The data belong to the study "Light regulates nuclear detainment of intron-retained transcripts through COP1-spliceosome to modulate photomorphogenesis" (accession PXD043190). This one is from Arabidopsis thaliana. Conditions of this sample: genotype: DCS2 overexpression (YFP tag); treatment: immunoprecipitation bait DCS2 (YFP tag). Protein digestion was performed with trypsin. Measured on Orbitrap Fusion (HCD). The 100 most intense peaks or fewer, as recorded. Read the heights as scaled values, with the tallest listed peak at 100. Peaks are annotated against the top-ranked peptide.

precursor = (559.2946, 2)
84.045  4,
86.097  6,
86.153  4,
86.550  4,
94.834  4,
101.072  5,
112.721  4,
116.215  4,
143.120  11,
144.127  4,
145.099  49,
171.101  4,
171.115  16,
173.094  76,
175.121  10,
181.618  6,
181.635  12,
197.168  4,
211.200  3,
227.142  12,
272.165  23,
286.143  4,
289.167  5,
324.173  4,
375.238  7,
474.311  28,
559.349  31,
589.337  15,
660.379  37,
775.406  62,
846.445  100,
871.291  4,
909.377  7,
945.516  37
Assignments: y8 846.445, b2 173.094, y7 775.406, a2 145.099, y6 660.379, y9 945.516, y4 474.311, b3 272.165, int. AV 171.115, y5 589.337, int. AV-CO 143.120, y1 175.121, y3 375.238, int. VAD 286.143
Sequences that fit:
* TAVADADVTVR (confidence 99%)
PTMs: none; Elemental formula: C46H80N14O18; Monoisotopic mass: 1116.5775 Da; Mass error: -2.6 ppm; Measured neutral mass: 1116.575 Da; Stretches of unproven order: T1-A2, T9-V10